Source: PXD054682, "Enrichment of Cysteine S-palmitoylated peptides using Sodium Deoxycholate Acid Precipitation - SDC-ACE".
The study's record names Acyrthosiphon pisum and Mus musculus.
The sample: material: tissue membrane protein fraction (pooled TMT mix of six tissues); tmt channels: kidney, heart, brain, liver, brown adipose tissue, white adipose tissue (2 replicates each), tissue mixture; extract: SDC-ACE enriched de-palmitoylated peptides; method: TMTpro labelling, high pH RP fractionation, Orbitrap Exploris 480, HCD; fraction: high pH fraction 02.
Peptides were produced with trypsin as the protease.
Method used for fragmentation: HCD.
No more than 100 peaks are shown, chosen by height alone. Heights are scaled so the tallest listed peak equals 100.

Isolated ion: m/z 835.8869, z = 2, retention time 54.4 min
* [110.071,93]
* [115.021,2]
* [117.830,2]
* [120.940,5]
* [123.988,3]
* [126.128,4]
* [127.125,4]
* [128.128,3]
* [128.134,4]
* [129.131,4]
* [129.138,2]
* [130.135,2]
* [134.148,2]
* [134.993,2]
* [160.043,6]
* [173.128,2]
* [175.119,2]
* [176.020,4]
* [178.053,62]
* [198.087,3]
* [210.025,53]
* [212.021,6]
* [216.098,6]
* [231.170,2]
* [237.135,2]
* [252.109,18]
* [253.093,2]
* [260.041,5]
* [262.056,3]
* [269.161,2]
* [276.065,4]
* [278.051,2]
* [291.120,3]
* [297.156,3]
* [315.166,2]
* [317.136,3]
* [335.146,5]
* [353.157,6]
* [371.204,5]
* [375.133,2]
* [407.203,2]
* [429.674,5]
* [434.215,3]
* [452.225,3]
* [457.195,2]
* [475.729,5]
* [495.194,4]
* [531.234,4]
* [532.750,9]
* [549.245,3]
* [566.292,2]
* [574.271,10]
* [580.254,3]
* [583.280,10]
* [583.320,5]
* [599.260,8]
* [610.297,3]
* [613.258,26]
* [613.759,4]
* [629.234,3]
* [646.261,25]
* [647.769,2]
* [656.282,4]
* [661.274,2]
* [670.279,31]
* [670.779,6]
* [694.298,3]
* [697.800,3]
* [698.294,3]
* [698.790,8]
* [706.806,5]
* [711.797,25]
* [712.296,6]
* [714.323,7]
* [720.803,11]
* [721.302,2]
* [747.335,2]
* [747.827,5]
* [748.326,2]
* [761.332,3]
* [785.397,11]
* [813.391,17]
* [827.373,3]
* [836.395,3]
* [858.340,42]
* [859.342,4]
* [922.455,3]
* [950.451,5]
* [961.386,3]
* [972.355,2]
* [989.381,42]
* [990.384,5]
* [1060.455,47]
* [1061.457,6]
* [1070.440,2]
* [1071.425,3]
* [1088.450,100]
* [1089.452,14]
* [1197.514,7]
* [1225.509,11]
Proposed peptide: C(+57.02)DVRDPDMVHNTVL (prob. 0.99)
Chemical formula: C68H111N21O24S2 | Mass error: +2.4 ppm | Intensity explained: 65% | Bonds covered: 10 of 13 | Source protein: 2,4-dienoyl-CoA reductase [(3E)-enoyl-CoA-producing], mitochondrial (Decr1, Q9CQ62) | Position in protein: 116-129 | Peptide ends: one end was not made by the enzyme | Order taken from the database: C1-D2, P6-D7, V13-L14
Labelled peaks:
| m/z | ion |
|---|---|
| 110.071 | H immonium |
| 198.087 | internal NT-H2O |
| 216.098 | internal NT |
| 231.170 | y2 |
| 237.135 | internal VH |
| 252.109 | internal HN |
| 276.065 | b2 |
| 297.156 | internal NTV-H2O |
| 315.166 | internal NTV |
| 335.146 | internal HNT-H2O |
| 353.157 | internal HNT |
| 371.204 | internal DVR |
| 375.133 | b3 |
| 429.674 | b7²⁺ |
| 452.225 | internal VHNT |
| 495.194 | b8²⁺ |
| 531.234 | b4 |
| 566.292 | y5-NH3 |
| 580.254 | internal PDMVH |
| 583.320 | y5 |
| 613.258 | b10²⁺ |
| 613.759 | b10²⁺ isotope |
| 629.234 | b5-NH3 |
| 646.261 | b5 |
| 661.274 | b11-H2O²⁺ |
| 670.279 | b11²⁺ |
| 670.779 | b11²⁺ isotope |
| 694.298 | internal PDMVHN |
| 711.797 | b12-H2O²⁺ |
| 712.296 | b12-H2O²⁺ isotope |
| 720.803 | b12²⁺ |
| 721.302 | b12²⁺ isotope |
| 761.332 | b13-H2O²⁺ |
| 827.373 | precursor-NH3²⁺ |
| 858.340 | b7 |
| 859.342 | b7 isotope |
| 961.386 | a8 |
| 972.355 | b8-NH3 |
| 989.381 | b8 |
| 990.384 | b8 isotope |
| 1060.455 | a9 |
| 1061.457 | a9 isotope |
| 1070.440 | b9-H2O |
| 1071.425 | b9-NH3 |
| 1088.450 | b9 |
| 1089.452 | b9 isotope |
| 1197.514 | a10 |
| 1225.509 | b10 |